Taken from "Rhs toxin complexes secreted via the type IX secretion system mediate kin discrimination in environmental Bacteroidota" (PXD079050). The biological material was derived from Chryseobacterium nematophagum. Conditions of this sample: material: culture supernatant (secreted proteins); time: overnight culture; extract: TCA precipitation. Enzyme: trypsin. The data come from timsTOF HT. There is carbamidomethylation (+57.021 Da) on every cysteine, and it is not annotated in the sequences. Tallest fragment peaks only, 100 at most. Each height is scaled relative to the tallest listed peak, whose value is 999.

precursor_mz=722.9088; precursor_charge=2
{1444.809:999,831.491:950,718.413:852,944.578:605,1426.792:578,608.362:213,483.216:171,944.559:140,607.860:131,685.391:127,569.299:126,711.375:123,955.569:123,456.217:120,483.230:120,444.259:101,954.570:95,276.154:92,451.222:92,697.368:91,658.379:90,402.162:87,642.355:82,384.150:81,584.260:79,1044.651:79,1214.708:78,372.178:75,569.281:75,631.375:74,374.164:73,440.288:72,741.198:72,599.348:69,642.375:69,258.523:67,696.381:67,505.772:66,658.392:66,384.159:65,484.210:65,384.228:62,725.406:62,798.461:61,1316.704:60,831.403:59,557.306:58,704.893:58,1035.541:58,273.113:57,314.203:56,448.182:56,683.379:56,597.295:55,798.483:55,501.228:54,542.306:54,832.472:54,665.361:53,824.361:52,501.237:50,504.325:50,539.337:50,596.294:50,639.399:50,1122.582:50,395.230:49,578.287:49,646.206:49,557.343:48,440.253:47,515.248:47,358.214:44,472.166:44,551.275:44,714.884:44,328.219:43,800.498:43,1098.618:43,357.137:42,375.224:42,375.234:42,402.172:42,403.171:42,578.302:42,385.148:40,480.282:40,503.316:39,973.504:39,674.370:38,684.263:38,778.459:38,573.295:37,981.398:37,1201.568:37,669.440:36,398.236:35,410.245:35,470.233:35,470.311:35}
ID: ETGNVLLSQKVEK
Match confidence: firm
Mods: none; Chemical formula: C62H109N17O22; Mass error: +6.7 ppm; Share of listed intensity explained: 37%; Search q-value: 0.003; Source protein: Isocitrate dehydrogenase [NADP] (D1632_09180, A0A3M7LB53); Organism: Chryseobacterium nematophagum; Neutral mass: 1443.803 Da; Order not shown by the fragments: G3-N4, E12-K13
Marked peaks: y2 at 276.154, a4 at 374.164, y3 at 375.224, b4-H2O at 384.150, b4 at 402.162, int NVLL at 440.288, b5-H2O at 483.216, b5-NH3 at 484.210, b5 at 501.228, y4 at 503.316, b6-H2O at 596.294, b6-NH3 at 597.295, y11-NH3++ at 599.348, y11++ at 607.860, y5 at 631.375, y12++ at 658.379, y6 at 718.413, y7 at 831.491, y8 at 944.578, y11 at 1214.708